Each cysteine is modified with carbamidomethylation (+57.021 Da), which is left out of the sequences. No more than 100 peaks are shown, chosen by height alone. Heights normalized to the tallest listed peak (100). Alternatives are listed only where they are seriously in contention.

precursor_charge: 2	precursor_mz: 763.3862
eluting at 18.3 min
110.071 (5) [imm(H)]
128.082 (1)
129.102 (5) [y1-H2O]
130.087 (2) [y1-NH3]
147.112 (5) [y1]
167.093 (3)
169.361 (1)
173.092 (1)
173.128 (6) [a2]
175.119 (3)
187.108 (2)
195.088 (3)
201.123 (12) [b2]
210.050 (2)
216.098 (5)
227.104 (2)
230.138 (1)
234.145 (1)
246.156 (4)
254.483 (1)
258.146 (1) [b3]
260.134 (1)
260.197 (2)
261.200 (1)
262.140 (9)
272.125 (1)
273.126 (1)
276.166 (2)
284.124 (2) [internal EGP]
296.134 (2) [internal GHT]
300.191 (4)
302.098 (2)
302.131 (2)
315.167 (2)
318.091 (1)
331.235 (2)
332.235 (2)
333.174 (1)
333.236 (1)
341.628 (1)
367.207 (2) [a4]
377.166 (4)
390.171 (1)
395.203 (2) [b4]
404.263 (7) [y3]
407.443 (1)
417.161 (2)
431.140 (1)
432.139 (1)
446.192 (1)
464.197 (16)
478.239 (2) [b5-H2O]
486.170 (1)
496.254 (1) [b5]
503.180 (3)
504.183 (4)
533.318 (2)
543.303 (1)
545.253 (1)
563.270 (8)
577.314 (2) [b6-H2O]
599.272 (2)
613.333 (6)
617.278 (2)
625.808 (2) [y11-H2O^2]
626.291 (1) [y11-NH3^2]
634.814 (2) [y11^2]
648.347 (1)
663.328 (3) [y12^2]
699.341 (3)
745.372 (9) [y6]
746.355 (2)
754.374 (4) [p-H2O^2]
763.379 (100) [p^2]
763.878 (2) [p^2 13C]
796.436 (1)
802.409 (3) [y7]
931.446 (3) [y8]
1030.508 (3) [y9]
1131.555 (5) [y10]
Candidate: TVGHTVEGPEDTRK
P(correct): 99%
Runners-up: nothing close
Formula: C63H104N20O24; Calculated mass: 1524.7532 Da; Precursor error: +3.0 ppm; Bonds covered: 9 of 13; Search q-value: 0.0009; Neutral mass: 1524.758 Da; Residues whose order the peaks leave open: T1-V2, P9-D11, T12-R13

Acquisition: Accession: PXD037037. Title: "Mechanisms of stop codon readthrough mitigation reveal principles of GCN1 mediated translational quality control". The study's record names Caenorhabditis elegans and Homo sapiens. Peptides were produced with trypsin as the protease. Tandem mass spectra were obtained on Q Exactive HF by means of HCD fragmentation.